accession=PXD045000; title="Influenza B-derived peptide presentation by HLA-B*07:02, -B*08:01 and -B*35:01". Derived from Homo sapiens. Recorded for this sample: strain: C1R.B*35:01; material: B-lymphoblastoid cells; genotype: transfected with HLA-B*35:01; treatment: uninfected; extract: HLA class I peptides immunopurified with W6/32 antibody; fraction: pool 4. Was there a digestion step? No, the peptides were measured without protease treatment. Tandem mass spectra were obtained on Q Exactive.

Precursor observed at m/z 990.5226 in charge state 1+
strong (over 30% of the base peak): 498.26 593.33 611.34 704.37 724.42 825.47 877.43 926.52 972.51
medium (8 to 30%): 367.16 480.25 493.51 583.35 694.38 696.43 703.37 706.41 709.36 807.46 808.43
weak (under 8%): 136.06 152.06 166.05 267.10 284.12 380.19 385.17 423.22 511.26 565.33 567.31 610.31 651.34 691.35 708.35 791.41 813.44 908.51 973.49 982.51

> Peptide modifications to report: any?
Yes. To report: oxidation on M9.

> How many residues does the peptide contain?
It has 9 residues.

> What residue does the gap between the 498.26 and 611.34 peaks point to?
With a residue mass of 113.08, leucine or isoleucine (L/I) matches the gap of 113.08.

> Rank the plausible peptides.
#1 IPEGTILTM(+15.99) 0.99

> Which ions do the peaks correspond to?
166.05 -> y1 | 267.10 -> y2 | 380.19 -> y3 | 651.34 -> y6 | 877.43 -> y8 | 498.26 -> b5 | 611.34 -> b6 | 724.42 -> b7 | 825.47 -> b8 | 813.44 -> y8-CH4SO | 480.25 -> b5-H2O | 593.33 -> b6-H2O | 706.41 -> b7-H2O | 807.46 -> b8-H2O | 583.35 -> a6 | 696.43 -> a7 | 926.52 -> p-CH4SO | 972.51 -> p-H2O | 973.49 -> p-NH3 | 284.12 -> int(PEG) | 385.17 -> int(PEGT)

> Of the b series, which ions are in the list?
b5, b6, b7 and b8.

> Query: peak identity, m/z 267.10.
The annotation at m/z 267.10 is y2, which stands for the last 2 residues (TM), charge 1+.